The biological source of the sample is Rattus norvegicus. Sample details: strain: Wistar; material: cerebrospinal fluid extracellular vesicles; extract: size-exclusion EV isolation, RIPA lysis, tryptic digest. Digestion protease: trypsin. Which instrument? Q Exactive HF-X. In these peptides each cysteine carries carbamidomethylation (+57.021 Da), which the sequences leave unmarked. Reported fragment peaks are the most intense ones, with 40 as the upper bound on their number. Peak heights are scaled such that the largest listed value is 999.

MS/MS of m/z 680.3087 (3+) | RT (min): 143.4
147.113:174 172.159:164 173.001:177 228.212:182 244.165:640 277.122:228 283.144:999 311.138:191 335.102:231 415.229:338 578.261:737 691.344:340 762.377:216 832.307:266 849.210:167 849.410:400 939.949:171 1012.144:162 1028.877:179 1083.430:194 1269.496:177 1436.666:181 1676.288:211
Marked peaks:
* 147.113 = y(1)+
* 244.165 = y(2)+
* 277.122 = int IM[+31.9898]
* 283.144 = a(2)+
* 311.138 = b(2)+
* 335.102 = int M[+31.9898]GN
* 415.229 = y(4)+
* 578.261 = y(5)+
* 691.344 = y(6)+
* 762.377 = y(7)+
* 832.307 = b(7)+
* 849.410 = y(8)+
Best hit: YFDSFGDLSSASAIM[+31.9898]GNPK
Posterior probability: 0.90
Modifications: dioxidation on M15; Explained intensity: 71%; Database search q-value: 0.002; Residues the ladder does not order: Y1-F2, D3-D7, L8-A11, G16-N17